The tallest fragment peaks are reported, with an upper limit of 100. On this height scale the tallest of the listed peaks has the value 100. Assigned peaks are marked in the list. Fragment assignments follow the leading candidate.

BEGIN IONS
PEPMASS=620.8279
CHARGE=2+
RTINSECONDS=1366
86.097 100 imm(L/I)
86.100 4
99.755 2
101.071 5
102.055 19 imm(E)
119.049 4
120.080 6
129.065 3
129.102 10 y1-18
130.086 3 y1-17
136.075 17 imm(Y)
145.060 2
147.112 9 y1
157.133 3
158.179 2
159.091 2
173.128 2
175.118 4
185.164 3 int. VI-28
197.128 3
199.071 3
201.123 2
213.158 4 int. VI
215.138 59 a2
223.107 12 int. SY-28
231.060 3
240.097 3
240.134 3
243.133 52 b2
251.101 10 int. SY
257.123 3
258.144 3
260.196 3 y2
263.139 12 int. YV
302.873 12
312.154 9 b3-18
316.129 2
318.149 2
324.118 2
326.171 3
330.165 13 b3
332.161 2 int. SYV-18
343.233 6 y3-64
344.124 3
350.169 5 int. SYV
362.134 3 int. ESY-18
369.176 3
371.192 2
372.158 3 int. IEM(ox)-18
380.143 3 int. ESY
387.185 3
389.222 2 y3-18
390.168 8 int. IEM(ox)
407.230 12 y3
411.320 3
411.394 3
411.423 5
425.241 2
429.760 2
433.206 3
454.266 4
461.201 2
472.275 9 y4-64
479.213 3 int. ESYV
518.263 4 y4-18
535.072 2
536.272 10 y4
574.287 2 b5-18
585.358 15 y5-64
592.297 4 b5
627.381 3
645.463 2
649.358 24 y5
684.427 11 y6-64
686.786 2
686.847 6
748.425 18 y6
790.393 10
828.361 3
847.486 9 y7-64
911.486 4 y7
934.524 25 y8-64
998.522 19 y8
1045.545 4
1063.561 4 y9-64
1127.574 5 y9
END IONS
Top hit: IESYVIEM(ox)LK (almost certain, 99%)
Modified residues: oxidation on M8
Chemical formula: C56H93N11O18S
Monoisotopic mass: 1239.6421 Da
Precursor mass error: -0.7 ppm
Backbone bonds with an ion: 9 of 9
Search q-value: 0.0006
Source protein: Titin (Ttn, A2ASS6)
Position in protein: 15804-15813
Observed mass: 1239.641 Da

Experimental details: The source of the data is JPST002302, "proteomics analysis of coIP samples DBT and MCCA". The sample was obtained from Mus musculus. The sample: genotype: wild type; treatment: IgG control pull-down. Proteolytic enzyme: trypsin. Spectra were acquired by HCD fragmentation; the instrument was Q Exactive.